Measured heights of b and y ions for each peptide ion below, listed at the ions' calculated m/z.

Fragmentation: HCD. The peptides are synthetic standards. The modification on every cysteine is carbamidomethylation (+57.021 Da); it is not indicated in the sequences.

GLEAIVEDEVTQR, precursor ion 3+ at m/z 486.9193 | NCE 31
ion at 171.1128, 53 b2
ion at 175.1190, 37 y1
ion at 202.6162, 5 y3++
ion at 252.1505, 4 y4++
ion at 300.1554, 20 b3
ion at 303.1775, 22 y2
ion at 371.1925, 41 b4
ion at 374.1852, 1 y6++
ion at 404.2252, 100 y3
ion at 484.2766, 16 b5
ion at 503.2936, 50 y4
ion at 544.7828, 1 y9++
ion at 583.3450, 6 b6
ion at 632.3362, 22 y5
ion at 644.8226, 1 y11++
ion at 701.3646, 1 y12++
ion at 712.3876, 4 b7
ion at 747.3632, 44 y6
ion at 827.4146, 2 b8
ion at 876.4058, 32 y7
ion at 956.4571, 5 b9
ion at 975.4742, 16 y8
ion at 1055.5255, 1 b10
ion at 1088.5582, 1 y9

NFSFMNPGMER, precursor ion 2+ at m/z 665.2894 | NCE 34
ion at 175.1190, 15 y1
ion at 262.1186, 31 b2
ion at 295.1418, 1 y5++
ion at 304.1616, 3 y2
ion at 349.1506, 8 b3
ion at 435.2020, 2 y3
ion at 492.2235, 4 y4
ion at 496.2191, 1 b4
ion at 589.2762, 54 y5
ion at 627.2595, 1 b5
ion at 703.3192, 32 y6
ion at 834.3597, 41 y7
ion at 981.4281, 44 y8
ion at 1068.4601, 100 y9

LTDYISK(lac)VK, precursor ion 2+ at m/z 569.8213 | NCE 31
ion at 147.1128, 42 y1
ion at 215.1390, 55 b2
ion at 246.1812, 14 y2
ion at 330.1660, 47 b3
ion at 446.2973, 31 y3
ion at 493.2293, 5 b4
ion at 496.7686, 2 b8++
ion at 533.3293, 73 y4
ion at 646.4134, 59 y5
ion at 809.4767, 48 y6
ion at 924.5037, 100 y7

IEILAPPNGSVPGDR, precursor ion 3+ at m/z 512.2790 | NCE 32
ion at 175.1190, 69 y1
ion at 222.6137, 38 y4++
ion at 243.1339, 71 b2
ion at 290.1459, 1 y2
ion at 347.1674, 9 y3
ion at 356.2180, 54 b3
ion at 444.2201, 100 y4
ion at 449.7225, 5 y9++
ion at 498.2489, 27 y10++
ion at 540.3392, 13 b5
ion at 543.2885, 7 y5
ion at 630.3206, 17 y6
ion at 637.3920, 8 b6
ion at 687.3420, 15 y7
ion at 801.3849, 13 y8
ion at 848.4876, 2 b8
ion at 898.4377, 17 y9
ion at 905.5091, 1 b9
ion at 995.4905, 3 y10
ion at 1066.5276, 5 y11

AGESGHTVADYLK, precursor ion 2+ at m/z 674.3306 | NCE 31
ion at 129.0659, 23 b2
ion at 147.1128, 100 y1
ion at 258.1085, 40 b3
ion at 260.1969, 29 y2
ion at 345.1405, 2 b4
ion at 402.1619, 8 b5
ion at 405.2238, 19 y7++
ion at 405.6907, 1 b9++
ion at 423.2602, 27 y3
ion at 473.7533, 14 y8++
ion at 502.2640, 9 y9++
ion at 538.2871, 13 y4
ion at 539.2208, 19 b6
ion at 544.7358, 4 b11++
ion at 545.7800, 14 y10++
ion at 609.3243, 16 y5
ion at 610.3013, 23 y11++
ion at 638.8120, 14 y12++
ion at 640.2686, 10 b7
ion at 708.3926, 14 y6
ion at 739.3369, 10 b8
ion at 809.4404, 16 y7
ion at 810.3741, 6 b9
ion at 925.4010, 34 b10
ion at 946.4993, 22 y8
ion at 1003.5208, 24 y9
ion at 1088.4644, 27 b11
ion at 1201.5483, 5 b12

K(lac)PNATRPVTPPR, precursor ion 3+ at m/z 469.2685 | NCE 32
ion at 175.1190, 24 y1
ion at 272.1717, 6 y2
ion at 298.1761, 8 b2
ion at 370.7061, 5 b6++
ion at 411.7509, 1 y7++
ion at 419.2325, 5 b7++
ion at 462.2747, 11 y8++
ion at 468.7667, 10 b8++
ion at 483.2562, 4 b4
ion at 497.7932, 10 y9++
ion at 554.8147, 35 y10++
ion at 603.3411, 100 y11++
ion at 666.3933, 6 y6
ion at 822.4944, 1 y7
ion at 923.5421, 1 y8